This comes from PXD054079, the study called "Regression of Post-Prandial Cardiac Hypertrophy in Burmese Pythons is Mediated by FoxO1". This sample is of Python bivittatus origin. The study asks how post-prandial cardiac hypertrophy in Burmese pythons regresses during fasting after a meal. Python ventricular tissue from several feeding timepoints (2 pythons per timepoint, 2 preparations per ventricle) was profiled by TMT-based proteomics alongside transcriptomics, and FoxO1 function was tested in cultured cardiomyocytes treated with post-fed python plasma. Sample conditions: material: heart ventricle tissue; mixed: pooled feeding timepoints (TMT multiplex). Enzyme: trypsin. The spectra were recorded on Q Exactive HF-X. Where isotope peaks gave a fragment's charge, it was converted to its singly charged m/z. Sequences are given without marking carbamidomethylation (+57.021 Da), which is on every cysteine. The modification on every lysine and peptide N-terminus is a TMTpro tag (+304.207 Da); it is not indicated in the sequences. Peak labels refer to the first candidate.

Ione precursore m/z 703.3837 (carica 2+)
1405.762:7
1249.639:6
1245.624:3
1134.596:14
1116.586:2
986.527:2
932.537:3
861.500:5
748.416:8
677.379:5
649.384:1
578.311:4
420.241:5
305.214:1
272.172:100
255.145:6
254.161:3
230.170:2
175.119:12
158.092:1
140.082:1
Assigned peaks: y2 272.172; b9 1134.596; y1 175.119; b5 748.416; prec 1405.762; y2-NH3 255.145; b4 677.379; b6 861.500; b1 420.241; b3 578.311; b7 932.537; y2-H2O 254.161; y10 986.527; b9-H2O 1116.586; a4 649.384; tag ion 305.214; y1-NH3 158.092
Candidates, best first:
1. DGTVALASDPR, 0.99
PTMs: only the fixed ones
Explained intensity: 93%
Bonds covered: 8 of 10
Protein's organism: Python bivittatus
Observed mass: 1404.753 Da